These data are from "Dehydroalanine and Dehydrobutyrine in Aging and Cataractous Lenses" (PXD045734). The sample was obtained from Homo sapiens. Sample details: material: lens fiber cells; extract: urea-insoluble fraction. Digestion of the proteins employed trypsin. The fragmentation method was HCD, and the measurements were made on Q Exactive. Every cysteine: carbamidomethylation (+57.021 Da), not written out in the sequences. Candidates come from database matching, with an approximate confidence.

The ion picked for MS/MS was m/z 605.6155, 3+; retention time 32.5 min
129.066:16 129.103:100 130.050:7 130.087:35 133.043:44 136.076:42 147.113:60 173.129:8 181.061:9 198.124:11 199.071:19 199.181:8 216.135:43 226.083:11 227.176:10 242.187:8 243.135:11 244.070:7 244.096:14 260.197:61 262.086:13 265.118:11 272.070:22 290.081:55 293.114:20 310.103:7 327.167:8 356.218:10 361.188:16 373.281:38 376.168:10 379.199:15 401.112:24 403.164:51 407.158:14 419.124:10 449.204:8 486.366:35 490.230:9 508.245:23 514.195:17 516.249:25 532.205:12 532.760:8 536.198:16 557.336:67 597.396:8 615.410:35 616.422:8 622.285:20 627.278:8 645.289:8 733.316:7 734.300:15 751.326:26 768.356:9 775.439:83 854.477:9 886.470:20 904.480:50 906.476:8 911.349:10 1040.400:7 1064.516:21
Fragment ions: [(147.113, "y1"), (260.197, "y2"), (373.281, "y3"), (486.366, "y4"), (615.410, "y5"), (775.439, "y6"), (904.480, "y7"), (1064.516, "y8"), (532.760, "y8++"), (216.135, "b2"), (379.199, "b3"), (508.245, "b4"), (622.285, "b5"), (751.326, "b6"), (376.168, "b6++"), (911.349, "b7"), (1040.400, "b8"), (129.103, "y1-H2O"), (130.087, "y1-NH3"), (242.187, "y2-H2O"), (886.470, "y7-H2O"), (198.124, "b2-H2O"), (361.188, "b3-H2O"), (490.230, "b4-H2O"), (733.316, "b6-H2O"), (734.300, "b6-NH3"), (199.181, "int(LL-CO)"), (227.176, "int(LL)"), (243.135, "int(Q(deam)L)"), (262.086, "int(EC-CO)"), (265.118, "int(YE-CO)"), (272.070, "int(EC-H2O)"), (290.081, "int(EC)"), (293.114, "int(YE)"), (356.218, "int(Q(deam)LL)"), (401.112, "int(ECE-H2O)"), (403.164, "int(CQ(deam)L)"), (407.158, "int(YEN)"), (419.124, "int(ECE)"), (516.249, "int(CQ(deam)LL)"), (532.205, "int(ECQ(deam)L)"), (536.198, "int(YENE)"), (133.043, "imm. C(cam)"), (136.076, "imm. Y")]
Proposed peptide: SKYENECECQ(deam)LLLK
Reliability: 0.99
Modified residues: deamidation on Q10 | Chemical formula: C76H123N19O28S2 | Precursor mass error: +1.1 ppm | Share of listed intensity explained: 82% | Bonds covered: 12 of 13 | Observed mass: 1813.825 Da